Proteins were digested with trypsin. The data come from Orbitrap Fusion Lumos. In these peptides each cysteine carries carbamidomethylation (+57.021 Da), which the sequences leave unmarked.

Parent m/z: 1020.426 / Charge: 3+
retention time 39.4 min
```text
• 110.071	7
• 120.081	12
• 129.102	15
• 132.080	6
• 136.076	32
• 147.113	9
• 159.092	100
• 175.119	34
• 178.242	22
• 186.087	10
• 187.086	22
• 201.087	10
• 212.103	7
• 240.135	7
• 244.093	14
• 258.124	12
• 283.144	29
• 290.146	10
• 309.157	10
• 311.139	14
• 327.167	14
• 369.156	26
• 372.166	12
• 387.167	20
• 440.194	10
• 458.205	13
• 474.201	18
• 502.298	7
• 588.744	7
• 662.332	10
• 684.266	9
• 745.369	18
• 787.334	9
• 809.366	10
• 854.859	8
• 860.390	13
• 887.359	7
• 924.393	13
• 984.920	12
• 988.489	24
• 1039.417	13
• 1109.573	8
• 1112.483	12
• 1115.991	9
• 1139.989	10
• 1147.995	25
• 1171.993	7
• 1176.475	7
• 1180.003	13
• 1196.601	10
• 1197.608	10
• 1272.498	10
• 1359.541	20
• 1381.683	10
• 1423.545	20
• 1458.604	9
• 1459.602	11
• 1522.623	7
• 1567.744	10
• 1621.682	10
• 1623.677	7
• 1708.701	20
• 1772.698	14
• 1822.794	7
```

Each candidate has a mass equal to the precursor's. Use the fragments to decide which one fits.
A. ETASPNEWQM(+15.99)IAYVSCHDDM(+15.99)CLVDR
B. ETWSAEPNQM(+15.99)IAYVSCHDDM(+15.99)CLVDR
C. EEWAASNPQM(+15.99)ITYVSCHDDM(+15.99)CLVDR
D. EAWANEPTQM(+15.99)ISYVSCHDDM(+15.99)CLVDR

Best fit: D
Counting the matched b and y ions gives 11 for A, 11 for B, 11 for C and 16 for D.

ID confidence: 99%
Labelled peaks:
mz,ion
110.07,Imm-H
136.08,Imm-Y
159.09,Imm-W
175.12,y1
186.09,int AN
201.09,b2
244.09,int NE
258.12,int AW
290.15,y2
309.16,int PTQ-H2O
327.17,int PTQ
369.16,b3-H2O
372.17,int WAN
387.17,b3
440.19,b4-H2O
458.21,b4
502.30,y4
588.74,y9²⁺
662.33,y5
684.27,b6-NH3
745.37,y6-CH4SO
809.37,y6
860.39,y7-CH4SO
924.39,y7
1039.42,y8
1112.48,y9-CH4SO
1148.00,y19-CH4SO²⁺
1176.48,y9
1180.00,y19²⁺
1359.54,y11-CH4SO
1423.55,y11
1458.60,y12-CH4SO
1459.60,y12-CH4SO+i
1522.62,y12
1621.68,y13-CH4SO
1708.70,y14-CH4SO
1772.70,y14
Probable co-eluting peptide: YFYGEGQSMYTYYLKK, 2+, precursor 1020.97. Ions: y1 147.11, b2 311.14, b3 474.20, y8 1109.57, y9 1196.60, y11 1381.68, y13 1567.74